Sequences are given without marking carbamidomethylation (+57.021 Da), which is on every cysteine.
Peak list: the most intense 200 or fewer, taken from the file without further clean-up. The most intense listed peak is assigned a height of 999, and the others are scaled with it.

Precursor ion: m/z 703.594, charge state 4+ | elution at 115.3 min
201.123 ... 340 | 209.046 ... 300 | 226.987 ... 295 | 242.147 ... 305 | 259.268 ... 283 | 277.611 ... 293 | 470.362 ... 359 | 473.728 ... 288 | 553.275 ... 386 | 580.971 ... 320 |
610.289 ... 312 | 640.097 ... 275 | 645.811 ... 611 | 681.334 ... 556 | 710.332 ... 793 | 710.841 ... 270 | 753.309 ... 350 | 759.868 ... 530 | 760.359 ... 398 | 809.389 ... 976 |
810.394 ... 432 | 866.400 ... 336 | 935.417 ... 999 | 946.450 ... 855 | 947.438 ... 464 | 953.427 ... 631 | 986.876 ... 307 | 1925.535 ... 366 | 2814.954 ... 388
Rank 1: TLNHGDDISLQVVEATTAHQQYGTGR [90%]
Modified residues: none; Monoisotopic mass: 2810.3583 Da; Intensity explained: 64%; Bonds covered: 11 of 25; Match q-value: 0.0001; Protein's organism: Nitrospira moscoviensis
Assigned peaks:
- 201.123: internal IS
- 473.728: y8 2+
- 553.275: y5
- 610.289: y11 2+
- 645.811: y12 2+
- 681.334: y6
- 710.332: y13 2+
- 753.309: b7
- 759.868: y14 2+
- 809.389: y7
- 810.394: y7 isotope
- 866.400: b8
- 935.417: b9-H2O
- 946.450: y8
- 953.427: b9

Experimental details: The material is from Nitrospira moscoviensis. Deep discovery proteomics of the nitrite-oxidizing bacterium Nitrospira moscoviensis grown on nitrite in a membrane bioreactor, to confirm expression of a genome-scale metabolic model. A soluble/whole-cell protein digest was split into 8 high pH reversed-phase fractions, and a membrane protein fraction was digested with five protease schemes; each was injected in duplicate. Sample conditions: run type: fraction series; strain: M-1; genome: NZ_CP011801.1; material: cells; medium: NOB mineral salts medium with nitrite; setting: membrane bioreactor, steady state; extract: soluble protein fraction, high pH reversed-phase fractionated; fraction: high pH fraction 4. Protease used: trypsin. The measurements were made on Q Exactive.